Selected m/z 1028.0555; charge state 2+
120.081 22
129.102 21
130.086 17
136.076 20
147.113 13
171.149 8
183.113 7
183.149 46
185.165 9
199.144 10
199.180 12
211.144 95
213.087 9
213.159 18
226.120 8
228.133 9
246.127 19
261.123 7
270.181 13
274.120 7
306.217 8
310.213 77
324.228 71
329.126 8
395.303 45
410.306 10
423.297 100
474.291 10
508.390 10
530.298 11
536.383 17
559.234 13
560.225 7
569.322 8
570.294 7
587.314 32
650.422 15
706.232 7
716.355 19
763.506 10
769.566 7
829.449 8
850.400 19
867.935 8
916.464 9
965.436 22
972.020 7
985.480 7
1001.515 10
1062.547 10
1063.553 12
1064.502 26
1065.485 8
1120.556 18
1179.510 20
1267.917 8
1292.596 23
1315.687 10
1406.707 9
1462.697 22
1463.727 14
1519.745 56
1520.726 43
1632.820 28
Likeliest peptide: LPIVIGGLLDVDC(cam)SEDVIK - secure
Molecular formula: C91H155N21O30S; Precursor mass error: -0.2 ppm; Cleavages seen: 13 of 18; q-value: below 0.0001; From protein: Clathrin heavy chain (DPMN_010657, A0A9D4N2J7); Observed mass: 2054.096 Da
Interpreted peaks:
| m/z | ion |
|---|---|
| 129.102 | y1-H2O |
| 130.086 | y1-NH3 |
| 147.113 | y1 |
| 183.149 | a2 |
| 185.165 | int IV-CO |
| 211.144 | b2 |
| 213.159 | int IV |
| 228.133 | int IGG |
| 270.181 | int VIG |
| 306.217 | b3-H2O |
| 310.213 | int PIV |
| 324.228 | b3 |
| 395.303 | a4 |
| 423.297 | b4 |
| 474.291 | y4 |
| 508.390 | a5 |
| 536.383 | b5 |
| 650.422 | b7 |
| 763.506 | b8 |
| 850.400 | y7 |
| 965.436 | y8 |
| 1064.502 | y9 |
| 1179.510 | y10 |
| 1292.596 | y11 |
| 1462.697 | y13 |
| 1519.745 | y14 |
| 1632.820 | y15 |

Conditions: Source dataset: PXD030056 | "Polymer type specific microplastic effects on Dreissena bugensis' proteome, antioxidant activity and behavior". Organism of origin: Dreissena rostriformis bugensis. Sample conditions: material: digestive gland. Proteolysis was carried out with trypsin. Which instrument? Q Exactive HF-X.